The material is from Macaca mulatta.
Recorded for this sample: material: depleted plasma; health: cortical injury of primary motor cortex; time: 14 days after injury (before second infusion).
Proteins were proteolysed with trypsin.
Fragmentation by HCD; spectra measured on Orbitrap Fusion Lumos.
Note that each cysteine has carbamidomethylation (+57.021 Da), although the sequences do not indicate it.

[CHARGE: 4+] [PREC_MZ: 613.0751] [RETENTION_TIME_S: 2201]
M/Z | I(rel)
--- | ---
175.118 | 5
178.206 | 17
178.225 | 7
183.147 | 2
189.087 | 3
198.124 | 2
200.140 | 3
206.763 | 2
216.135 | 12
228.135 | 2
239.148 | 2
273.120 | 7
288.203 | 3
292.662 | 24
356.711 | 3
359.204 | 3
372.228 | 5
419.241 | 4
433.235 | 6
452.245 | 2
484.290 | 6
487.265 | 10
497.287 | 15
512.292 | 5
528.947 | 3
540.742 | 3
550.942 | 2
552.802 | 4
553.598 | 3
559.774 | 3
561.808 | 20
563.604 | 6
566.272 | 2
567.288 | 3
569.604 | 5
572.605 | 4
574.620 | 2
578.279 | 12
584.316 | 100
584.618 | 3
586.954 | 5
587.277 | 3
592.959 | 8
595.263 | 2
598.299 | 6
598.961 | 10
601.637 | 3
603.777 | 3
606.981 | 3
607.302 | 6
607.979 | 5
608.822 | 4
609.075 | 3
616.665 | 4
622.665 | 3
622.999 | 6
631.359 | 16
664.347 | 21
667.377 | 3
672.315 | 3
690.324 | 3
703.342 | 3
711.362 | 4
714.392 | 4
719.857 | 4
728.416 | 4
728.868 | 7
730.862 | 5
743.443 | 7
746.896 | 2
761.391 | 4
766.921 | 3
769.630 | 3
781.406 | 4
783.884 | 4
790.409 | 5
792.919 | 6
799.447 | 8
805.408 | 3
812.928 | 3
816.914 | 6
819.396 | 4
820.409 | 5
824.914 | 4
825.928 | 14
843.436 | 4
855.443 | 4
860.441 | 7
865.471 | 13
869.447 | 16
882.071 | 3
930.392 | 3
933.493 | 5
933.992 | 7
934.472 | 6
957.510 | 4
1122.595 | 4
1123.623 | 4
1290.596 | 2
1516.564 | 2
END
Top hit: VRVEFPHKEPLCSASKPGAPSR
Match confidence: 99%
Modified residues: only the fixed ones
Formula: C107H173N33O31S
Mass error: +0.7 ppm
Matched intensity: 61%
Bonds covered: 14 of 21
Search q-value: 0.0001
Residues whose order the peaks leave open: V1-E4, P10-C12, G18-A19, P20-S21
Annotation: y1 175.118, y3 359.204, y5 487.265, y6 584.316, y6^2 292.662, y7^2 356.711, y8 799.447, y10 957.510, y13^2 664.347, y14^2 728.868, y15^2 792.919, y15^3 528.947, y17^3 606.981, b4 484.290, b5 631.359, b6 728.416, b7 865.471, b7^2 433.235, b8^2 497.287, b9 1122.595, b9^2 561.808, b12^2 746.896, b13^2 790.409, b14^2 825.928, b15^2 869.447, b16^2 933.493, b16^3 622.665, y6-17 567.288, y12-17^2 607.302, y14-18^2 719.857, b2-17 239.148, b9-18^2 552.802, b13-18^2 781.406, b14-18^2 816.914, b15-18^2 860.441, p-17^4 608.822, internal-SK-18 198.124, internal-SK 216.135, p-17^4 iso1 609.075, b16^3 iso1 622.999, b16^2 iso1 933.992